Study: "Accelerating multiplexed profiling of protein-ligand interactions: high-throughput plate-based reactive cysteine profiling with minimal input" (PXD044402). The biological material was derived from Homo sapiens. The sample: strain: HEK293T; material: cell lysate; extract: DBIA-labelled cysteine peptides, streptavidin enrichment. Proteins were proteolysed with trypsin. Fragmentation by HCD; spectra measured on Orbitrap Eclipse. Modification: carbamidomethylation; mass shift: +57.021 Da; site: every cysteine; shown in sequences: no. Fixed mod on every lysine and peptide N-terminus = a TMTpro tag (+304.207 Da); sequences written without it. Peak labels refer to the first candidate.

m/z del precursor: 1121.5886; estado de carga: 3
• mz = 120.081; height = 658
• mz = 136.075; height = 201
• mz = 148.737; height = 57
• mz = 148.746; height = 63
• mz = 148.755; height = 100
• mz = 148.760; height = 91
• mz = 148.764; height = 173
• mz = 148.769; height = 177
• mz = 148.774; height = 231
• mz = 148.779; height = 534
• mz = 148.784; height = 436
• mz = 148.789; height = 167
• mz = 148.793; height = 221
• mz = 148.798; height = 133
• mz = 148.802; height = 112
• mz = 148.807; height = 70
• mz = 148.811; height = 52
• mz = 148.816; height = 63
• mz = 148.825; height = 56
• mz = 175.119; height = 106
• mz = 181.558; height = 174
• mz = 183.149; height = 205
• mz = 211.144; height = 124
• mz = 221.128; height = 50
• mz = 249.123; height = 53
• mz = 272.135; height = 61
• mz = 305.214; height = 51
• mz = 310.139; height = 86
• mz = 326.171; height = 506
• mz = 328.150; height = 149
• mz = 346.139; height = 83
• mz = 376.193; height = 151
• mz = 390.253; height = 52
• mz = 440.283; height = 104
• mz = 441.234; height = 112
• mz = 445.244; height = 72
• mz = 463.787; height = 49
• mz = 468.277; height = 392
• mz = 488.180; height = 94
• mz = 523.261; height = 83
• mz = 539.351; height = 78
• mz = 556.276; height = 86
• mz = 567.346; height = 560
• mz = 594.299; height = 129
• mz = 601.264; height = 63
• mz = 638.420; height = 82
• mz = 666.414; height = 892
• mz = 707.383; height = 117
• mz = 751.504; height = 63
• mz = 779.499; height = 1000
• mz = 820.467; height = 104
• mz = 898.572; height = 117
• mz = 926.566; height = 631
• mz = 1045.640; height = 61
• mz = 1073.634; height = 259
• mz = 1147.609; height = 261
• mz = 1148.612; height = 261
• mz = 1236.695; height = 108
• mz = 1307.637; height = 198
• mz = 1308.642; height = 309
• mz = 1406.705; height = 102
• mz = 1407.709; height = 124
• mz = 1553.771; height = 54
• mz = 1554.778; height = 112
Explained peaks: y1 (175.119), y3 (376.193), y4 (523.261), y5 (594.299), y6 (707.383), y7 (820.467), y10 (1147.609), y11 (1307.637), y12 (1406.705), y13 (1553.771), b1 (468.277), b2 (567.346), b3 (666.414), b4 (779.499), b5 (926.566), b6 (1073.634), b7 (1236.695), y2-NH3 (272.135), a1 (440.283), a2 (539.351), a3 (638.420), a4 (751.504), a5 (898.572), a6 (1045.640), internal PL-CO (183.149), internal PL (211.144), internal FT-CO (221.128), internal FT (249.123), internal PTE-H2O (310.139), internal PLD (326.171), internal PTE (328.150), internal PTEI (441.234), internal CPTE (488.180), immonium F (120.081), immonium Y (136.075), intact tag (305.214), y10 isotope (1148.612), y11 isotope (1308.642), y12 isotope (1407.709)
Assignment: YVVLFFYPLDFTFVCPTEIIAFSNR - 0.99
Chemical formula: C158[13C]7H237N31[15N]2O40S; Precursor mass error: +0.5 ppm; Intensity explained: 72%; Backbone bonds with an ion: 17 of 24; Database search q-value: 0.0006; From protein: Peroxiredoxin-2 (PRDX2, P32119); Species: Homo sapiens; Observed mass: 3361.744 Da